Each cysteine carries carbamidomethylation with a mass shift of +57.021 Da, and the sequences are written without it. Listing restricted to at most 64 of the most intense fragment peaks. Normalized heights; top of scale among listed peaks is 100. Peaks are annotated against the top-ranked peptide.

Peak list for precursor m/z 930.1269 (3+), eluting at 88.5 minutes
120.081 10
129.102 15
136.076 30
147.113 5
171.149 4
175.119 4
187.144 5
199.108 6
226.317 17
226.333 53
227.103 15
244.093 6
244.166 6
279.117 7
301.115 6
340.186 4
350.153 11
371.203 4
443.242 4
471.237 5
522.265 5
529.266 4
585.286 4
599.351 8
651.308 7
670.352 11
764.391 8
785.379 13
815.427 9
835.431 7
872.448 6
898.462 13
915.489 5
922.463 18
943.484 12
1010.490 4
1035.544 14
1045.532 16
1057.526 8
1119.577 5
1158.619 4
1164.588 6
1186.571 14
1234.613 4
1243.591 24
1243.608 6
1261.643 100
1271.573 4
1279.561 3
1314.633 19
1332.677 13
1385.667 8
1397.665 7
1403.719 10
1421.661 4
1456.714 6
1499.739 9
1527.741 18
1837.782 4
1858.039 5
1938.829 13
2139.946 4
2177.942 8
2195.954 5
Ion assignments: 175.119 = y1 +R, 522.265 = y4 +EAF, 651.308 = y5 +E, 764.391 = y6 +L, 835.431 = y7 +A, 922.463 = y8 +S, 1035.544 = y9 +L, 1164.588 = y10 +E, 1261.643 = y11 +P, 1332.677 = y12 +A, 1403.719 = y13 +A, 599.351 = b5, 815.427 = b7 +SE, 872.448 = b8 +G, 943.484 = b9 +A, 1057.526 = b10 +N, 529.266 = b10²⁺, 1186.571 = b11 +E, 1243.591 = b12 +G, 1314.633 = b13 +A, 1385.667 = b14 +A, 1456.714 = b15 +A, 1527.741 = b16 +A, 1499.739 = a16, 199.108 = int. PE-CO, 227.103 = int. PE, 244.093 = int. NE, 301.115 = int. NEG, 340.186 = int. PEL, 120.081 = Imm-F
Rank 1: RLSLESEGANEGAAAAPELSALEEAFR [0.99]
Calculated monoisotopic mass: 2787.3675 Da
Precursor mass error: -3.1 ppm
Matched intensity: 56%
Bonds covered: 19 of 26
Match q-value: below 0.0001
Protein match: Tubulin polymerization-promoting protein (Tppp, D3ZQL7)
Position in protein: 29-55
Species: Rattus norvegicus
Residues the ladder does not order: R1-E5, S6-E7, E24-F26
Looks chimeric with: MFAIYDGFDGLANGQIK, 2+, precursor 930.45. Ions: 147.113 = y1, 279.117 = b2, 350.153 = b3, 915.489 = y9, 1119.577 = y11, 1234.613 = y12, 1397.665 = y13

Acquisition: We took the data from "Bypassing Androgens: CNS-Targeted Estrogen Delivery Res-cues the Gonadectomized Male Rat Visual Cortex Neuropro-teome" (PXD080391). The sample was prepared from Rattus norvegicus. Experimental condition: strain: Brown Norway; material: visual cortex; treatment: orchiectomy. Proteolytic enzyme: trypsin. Data acquired on Orbitrap Exploris 480.